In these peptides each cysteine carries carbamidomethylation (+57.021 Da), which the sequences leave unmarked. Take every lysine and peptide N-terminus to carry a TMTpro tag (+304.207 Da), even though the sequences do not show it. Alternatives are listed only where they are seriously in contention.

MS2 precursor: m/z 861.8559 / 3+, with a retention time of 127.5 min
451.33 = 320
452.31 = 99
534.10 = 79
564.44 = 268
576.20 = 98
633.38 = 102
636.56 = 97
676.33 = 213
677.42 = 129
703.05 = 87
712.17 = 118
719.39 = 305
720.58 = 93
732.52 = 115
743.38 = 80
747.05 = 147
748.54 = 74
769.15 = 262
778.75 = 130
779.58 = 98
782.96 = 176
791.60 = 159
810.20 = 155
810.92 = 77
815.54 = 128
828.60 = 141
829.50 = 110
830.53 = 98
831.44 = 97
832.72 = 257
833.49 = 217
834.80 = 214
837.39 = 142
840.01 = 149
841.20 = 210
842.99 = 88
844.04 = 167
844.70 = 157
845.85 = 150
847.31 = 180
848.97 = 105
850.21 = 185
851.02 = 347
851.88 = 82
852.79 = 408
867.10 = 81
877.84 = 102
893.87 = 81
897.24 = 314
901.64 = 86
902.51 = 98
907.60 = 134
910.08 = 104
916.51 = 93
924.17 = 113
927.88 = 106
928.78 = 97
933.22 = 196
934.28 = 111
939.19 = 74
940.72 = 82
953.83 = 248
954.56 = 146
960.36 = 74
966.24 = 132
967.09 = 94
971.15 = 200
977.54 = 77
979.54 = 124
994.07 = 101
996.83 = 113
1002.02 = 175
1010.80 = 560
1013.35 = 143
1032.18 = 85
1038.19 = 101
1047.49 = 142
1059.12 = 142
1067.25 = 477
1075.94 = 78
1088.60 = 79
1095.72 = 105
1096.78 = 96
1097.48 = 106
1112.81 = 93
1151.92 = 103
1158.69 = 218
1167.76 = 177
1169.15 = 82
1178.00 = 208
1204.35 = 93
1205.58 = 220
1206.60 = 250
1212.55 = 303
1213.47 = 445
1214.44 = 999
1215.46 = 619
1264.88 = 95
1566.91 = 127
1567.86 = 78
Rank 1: SVLDKLSANQQNILK - 99%
Modified residues: only the fixed ones | Monoisotopic mass: 2582.5577 Da | Mass error: -4.6 ppm | Matched intensity: 22% | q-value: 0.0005 | From protein: Transmembrane protein 33 (TMEM33, P57088) | Position in protein: 144-158 | Protein's organism: Homo sapiens | Precursor neutral mass: 2582.546 Da | Residues the ladder does not order: S1-D4, S7-A8, N12-I13
Labelled peaks:
1010.80: b13^2
1067.25: b14^2
451.33: y1
897.24: b11^2
719.39: b4
564.44: y2
769.15: b9^2
933.22: y11^2
791.60: y4
1047.49: y6 or y13^2
712.17: b8^2
1151.92: b5
452.31: y1 M+1
1264.88: b6
720.58: b4 M+1
901.64: y5-H2O

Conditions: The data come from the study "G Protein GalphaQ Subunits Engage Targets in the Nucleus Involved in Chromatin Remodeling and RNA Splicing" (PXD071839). The sample analysed here came from Homo sapiens. Conditions of this sample: strain: HEK293A; material: cells; extract: streptavidin pulldown of biotinylated proteins; multiplexed conditions: Galphaq(Q209L)-TurboID, Galphaq(wild type)-TurboID, TurboID-CaaX control. Protease for the digest: trypsin. Note that the data were acquired on Orbitrap Fusion with CID fragmentation. Expect fragment mass errors of up to 0.5 m/z.